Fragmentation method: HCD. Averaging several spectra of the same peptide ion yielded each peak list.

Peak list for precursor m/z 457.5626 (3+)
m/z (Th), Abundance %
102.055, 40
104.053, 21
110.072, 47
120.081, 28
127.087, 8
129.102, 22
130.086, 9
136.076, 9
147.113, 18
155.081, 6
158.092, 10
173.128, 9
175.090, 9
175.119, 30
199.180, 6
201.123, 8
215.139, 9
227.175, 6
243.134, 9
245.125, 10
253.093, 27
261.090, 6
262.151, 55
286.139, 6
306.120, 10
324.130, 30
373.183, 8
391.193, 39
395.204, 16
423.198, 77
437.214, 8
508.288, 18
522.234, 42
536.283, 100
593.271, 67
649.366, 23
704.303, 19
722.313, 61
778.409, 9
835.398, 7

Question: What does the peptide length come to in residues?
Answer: Number of residues: 12.

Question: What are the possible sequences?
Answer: HDAVLIEAMESR
Match probability: 99%

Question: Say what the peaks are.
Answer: 175.119: y1+, 262.151: y2+, 391.193: y3+, 522.234: y4+, 593.271: y5+, 722.313: y6+, 835.398: y7+, 253.093: b2+, 324.130: b3+, 423.198: b4+, 536.283: b5+, 649.366: b6+, 778.409: b7+, 158.092: y1-NH3+, 245.125: y2-NH3+, 373.183: y3-H2O+, 704.303: y6-H2O+, 306.120: b3-H2O+, 395.204: a4+, 508.288: a5+, 199.180: internal LI-CO, 215.139: internal IE-CO, 227.175: internal LI, 243.134: internal IE, 261.090: internal ME, 286.139: internal DAV, 102.055: immonium E, 104.053: immonium M, 110.072: immonium H

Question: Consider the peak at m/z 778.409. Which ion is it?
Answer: The peak at m/z 778.409 is assigned to b7+, which represents the first 7 residues (HDAVLIE), charge 1+.

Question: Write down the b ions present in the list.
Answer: b2, b3, b4, b5, b6 and b7.